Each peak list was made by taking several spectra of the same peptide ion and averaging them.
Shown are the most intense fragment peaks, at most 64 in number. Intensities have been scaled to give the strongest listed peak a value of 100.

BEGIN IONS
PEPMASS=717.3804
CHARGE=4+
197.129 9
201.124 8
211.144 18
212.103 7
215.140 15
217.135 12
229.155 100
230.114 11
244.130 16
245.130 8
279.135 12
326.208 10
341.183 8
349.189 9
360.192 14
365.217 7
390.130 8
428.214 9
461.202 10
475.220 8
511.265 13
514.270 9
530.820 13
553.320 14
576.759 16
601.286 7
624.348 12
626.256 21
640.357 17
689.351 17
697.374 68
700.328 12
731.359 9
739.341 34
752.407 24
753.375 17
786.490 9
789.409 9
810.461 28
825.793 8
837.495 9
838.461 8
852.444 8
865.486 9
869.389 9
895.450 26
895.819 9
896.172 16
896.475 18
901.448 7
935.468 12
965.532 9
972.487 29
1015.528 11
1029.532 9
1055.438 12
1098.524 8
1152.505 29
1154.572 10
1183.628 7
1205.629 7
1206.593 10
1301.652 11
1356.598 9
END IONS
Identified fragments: 553.32 -> y5, 640.36 -> y6, 697.37 -> y7, 349.19 -> y7++, 810.46 -> y8, 626.26 -> b5, 739.34 -> b6, 935.47 -> b8, 1098.52 -> b9, 895.45 -> b15++, 972.49 -> b17++, 360.19 -> int. PVY
First choice: E[-18.0106]YVHDIPVYLIVHDNPGLLGSGAHLR
Match confidence: fairly confident
Explained intensity: 29%
Cleavages seen: 10 of 25
Protein: Glucokinase (glk, P0A6V8)
Position in protein: 289-314
Residues whose order the peaks leave open: E1-D5, P7-V8, L10-N15, P16-G17, G22-R26

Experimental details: The sample was obtained from Escherichia coli. Fragment ions were generated by HCD.